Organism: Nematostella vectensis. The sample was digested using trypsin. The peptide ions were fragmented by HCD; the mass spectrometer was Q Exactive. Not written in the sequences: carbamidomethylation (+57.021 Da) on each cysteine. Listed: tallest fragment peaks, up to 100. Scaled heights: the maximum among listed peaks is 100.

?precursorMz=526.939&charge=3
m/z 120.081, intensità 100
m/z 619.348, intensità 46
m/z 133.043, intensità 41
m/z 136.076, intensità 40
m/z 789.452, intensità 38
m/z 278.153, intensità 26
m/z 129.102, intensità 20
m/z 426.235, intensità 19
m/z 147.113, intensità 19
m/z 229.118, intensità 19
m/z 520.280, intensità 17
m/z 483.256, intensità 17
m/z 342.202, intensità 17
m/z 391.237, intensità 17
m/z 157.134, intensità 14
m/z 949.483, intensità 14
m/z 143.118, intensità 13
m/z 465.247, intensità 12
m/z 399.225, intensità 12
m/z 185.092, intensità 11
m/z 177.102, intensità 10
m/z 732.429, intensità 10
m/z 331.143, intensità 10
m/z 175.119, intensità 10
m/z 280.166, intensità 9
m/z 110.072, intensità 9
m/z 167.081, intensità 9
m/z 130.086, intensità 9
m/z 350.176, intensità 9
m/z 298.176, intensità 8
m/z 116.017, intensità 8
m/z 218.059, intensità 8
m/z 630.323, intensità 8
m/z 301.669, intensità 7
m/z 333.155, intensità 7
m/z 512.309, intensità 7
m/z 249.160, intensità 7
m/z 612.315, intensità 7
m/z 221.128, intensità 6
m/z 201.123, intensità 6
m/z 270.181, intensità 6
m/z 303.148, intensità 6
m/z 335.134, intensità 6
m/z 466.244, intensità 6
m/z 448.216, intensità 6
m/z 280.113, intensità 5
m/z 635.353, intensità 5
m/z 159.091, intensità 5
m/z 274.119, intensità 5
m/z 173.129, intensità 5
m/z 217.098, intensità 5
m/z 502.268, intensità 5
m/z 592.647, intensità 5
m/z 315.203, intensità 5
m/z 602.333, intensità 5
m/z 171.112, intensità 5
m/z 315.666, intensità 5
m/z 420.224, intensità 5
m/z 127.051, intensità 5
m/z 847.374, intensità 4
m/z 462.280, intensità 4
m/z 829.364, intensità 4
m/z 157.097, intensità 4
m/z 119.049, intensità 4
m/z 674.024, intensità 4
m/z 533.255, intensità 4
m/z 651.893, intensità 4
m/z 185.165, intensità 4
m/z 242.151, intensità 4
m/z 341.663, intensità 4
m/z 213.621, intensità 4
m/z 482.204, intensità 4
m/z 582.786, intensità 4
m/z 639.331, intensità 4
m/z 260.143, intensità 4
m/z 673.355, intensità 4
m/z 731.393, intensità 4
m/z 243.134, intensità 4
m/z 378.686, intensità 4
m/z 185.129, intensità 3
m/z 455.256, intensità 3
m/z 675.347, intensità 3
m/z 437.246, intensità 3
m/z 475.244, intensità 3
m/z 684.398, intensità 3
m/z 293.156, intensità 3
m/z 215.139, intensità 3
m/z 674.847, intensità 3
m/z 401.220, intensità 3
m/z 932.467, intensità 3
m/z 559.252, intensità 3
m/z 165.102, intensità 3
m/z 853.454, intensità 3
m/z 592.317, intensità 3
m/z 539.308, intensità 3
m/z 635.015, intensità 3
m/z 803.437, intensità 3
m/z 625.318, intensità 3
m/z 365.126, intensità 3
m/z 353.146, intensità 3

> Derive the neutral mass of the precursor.
Using (m/z − 1.00728) × 3, the mass is 1577.795 Da.

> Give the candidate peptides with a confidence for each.
- PSIQGFCGIVEIMK [99%]

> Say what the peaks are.
120.08 → F immonium
129.10 → y1-H2O
130.09 → y1-NH3
133.04 → C(cam) immonium
143.12 → int. GI-CO
147.11 → y1
157.10 → a2
167.08 → b2-H2O
171.11 → int. GI
173.13 → int. SI-CO
185.09 → b2
201.12 → int. SI
215.14 → int. EI-CO
218.06 → int. CG
229.12 → int. VE
242.15 → int. IQ
243.13 → int. EI
260.14 → y2-H2O
270.18 → a3
278.15 → y2
280.17 → b3-H2O
298.18 → b3
331.14 → int. CGI
333.16 → int. QGF
342.20 → int. IVE
365.13 → int. GFC
391.24 → y3
399.23 → int. GIVE
426.24 → b4
465.25 → b5-H2O
466.24 → y8-H2O++
475.24 → y8++
483.26 → b5
502.27 → y4-H2O
520.28 → y4
602.33 → a6
612.32 → b6-H2O
619.35 → y5
630.32 → b6
732.43 → y6
789.45 → y7
829.36 → b8-H2O
847.37 → b8
949.48 → y8

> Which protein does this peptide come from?
Vitellogenin (NEMVEDRAFT_v1g205229, A7S177), residues 1028 to 1041.

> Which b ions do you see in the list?
b2, b3, b4, b5, b6 and b8.

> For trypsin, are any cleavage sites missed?
Count: 0.